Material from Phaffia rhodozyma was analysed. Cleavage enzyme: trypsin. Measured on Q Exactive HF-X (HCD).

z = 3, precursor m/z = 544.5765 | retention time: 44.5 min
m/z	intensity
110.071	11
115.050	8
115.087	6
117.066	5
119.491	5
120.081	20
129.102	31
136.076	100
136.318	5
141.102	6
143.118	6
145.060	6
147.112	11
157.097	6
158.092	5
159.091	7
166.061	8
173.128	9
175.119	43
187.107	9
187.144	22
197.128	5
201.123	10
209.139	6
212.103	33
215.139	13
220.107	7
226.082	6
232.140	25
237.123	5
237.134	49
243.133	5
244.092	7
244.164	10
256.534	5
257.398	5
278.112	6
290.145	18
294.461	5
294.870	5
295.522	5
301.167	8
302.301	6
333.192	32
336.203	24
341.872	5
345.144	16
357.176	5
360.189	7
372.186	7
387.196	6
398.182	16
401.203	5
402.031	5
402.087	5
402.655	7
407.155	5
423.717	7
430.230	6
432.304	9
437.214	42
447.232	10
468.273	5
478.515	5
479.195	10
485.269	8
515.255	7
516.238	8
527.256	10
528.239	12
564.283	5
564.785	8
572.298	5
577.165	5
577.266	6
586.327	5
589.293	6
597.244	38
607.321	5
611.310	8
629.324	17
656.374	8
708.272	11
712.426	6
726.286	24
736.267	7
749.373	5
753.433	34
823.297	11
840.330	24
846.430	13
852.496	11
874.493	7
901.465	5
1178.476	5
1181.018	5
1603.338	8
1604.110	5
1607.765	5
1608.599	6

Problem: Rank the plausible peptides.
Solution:
1. GSK(+114.04)ELYNEC(+57.02)FDR (0.99)

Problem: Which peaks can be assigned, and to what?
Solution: y1 (175.119), y2 (290.145), y3 (437.214), y4 (597.244), y5 (726.286), y6 (840.330), b2 (145.060), b3 (387.196), b4 (516.238), b5 (629.324), y1-NH3 (158.092), y5-H2O (708.272), y6-NH3 (823.297), b5-H2O (611.310), b9-NH3 (1178.476), a2 (117.066), internal YNE (407.155), internal K(+114.04)EL (485.269), F immonium (120.081), Y immonium (136.076)

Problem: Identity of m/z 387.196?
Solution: That peak, m/z 387.196, is b3: the first 3 residues (GSK), charge 1+.

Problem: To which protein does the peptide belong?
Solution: Isopenicillin N synthase-like (A0A0F7SSZ9), residues 216 to 227 (other genes whose proteins hold it: 1).

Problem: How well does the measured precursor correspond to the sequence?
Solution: The m/z should be 544.5755 in theory, so the error is +1.9 ppm.

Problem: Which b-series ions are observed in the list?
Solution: b2, b3, b4 and b5.